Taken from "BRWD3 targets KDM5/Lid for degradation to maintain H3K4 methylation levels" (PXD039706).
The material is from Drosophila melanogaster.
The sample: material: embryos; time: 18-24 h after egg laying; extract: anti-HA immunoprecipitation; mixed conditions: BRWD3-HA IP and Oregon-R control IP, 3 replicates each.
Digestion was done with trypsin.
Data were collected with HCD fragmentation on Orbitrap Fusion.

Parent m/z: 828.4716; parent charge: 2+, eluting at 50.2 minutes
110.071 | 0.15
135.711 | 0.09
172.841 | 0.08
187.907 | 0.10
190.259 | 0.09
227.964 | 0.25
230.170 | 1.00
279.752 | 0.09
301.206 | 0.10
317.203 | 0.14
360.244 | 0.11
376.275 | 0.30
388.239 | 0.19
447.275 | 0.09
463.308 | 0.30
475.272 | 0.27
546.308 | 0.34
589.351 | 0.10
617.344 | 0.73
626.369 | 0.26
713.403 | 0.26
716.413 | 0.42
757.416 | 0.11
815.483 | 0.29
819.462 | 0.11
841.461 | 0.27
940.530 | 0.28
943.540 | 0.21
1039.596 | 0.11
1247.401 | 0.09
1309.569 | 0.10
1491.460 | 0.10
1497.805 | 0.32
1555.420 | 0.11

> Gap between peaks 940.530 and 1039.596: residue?
The separation is 99.066, consistent with valine (V) at residue mass 99.068.

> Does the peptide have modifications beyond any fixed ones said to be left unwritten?
Yes, the peptide bears a TMT 6/10/11-plex tag on the N-terminus and a TMT 6/10/11-plex tag on K12.

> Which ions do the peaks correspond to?
230.170 tag ion | 317.203 b1 | 360.244 a2 | 376.275 y1 | 388.239 b2 | 447.275 a3 | 463.308 y2 | 475.272 b3 | 546.308 b4 | 589.351 a5 | 617.344 b5 | 626.369 y3 | 713.403 y4 | 716.413 b6 | 815.483 b7 | 819.462 parent-H2O++ | 841.461 y5 | 940.530 y6 | 943.540 b8 | 1039.596 y7

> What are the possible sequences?
1. [+229.1629]-SASAAVVQSYSK[+229.1629] [99%]

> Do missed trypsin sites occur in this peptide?
The peptide contains none.